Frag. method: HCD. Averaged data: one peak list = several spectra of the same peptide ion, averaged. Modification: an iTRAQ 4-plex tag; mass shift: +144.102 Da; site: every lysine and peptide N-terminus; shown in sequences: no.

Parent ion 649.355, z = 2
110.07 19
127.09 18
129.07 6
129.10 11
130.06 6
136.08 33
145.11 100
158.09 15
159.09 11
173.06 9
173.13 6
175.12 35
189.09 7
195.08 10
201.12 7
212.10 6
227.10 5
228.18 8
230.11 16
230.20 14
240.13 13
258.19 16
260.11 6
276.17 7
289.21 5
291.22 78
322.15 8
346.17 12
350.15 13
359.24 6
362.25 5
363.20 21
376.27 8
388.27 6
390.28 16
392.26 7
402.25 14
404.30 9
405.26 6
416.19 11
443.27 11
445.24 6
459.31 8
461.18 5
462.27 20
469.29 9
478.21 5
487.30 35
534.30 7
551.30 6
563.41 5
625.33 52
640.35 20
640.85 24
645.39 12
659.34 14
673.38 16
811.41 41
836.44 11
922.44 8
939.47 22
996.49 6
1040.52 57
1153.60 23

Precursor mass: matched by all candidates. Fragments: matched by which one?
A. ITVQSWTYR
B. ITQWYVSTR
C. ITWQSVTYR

Answer: B

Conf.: 99%
Assigned peaks: tag ion 145.11; y8 1040.52; y5 625.33; y6 811.41; b3 487.30; y1 175.12; immonium Y 136.08; precursor-NH3 2+ 640.85; y7 939.47; y3 363.20; precursor-H2O 2+ 640.35; y4 462.27; b4 673.38; int. TQ 230.11; b1 258.19; y1-NH3 158.09; a1 230.20; int. WY 350.15; y3-NH3 346.17; a4 645.39; immonium W 159.09; int. TQW 416.19; b5 836.44; b3-H2O 469.29; int. WY-CO 322.15; y7-NH3 922.44; a3 459.31; y2 276.17; int. ST 189.09; b2 359.24; int. TQ-H2O 212.10; y4-NH3 445.24; int. QWY 478.21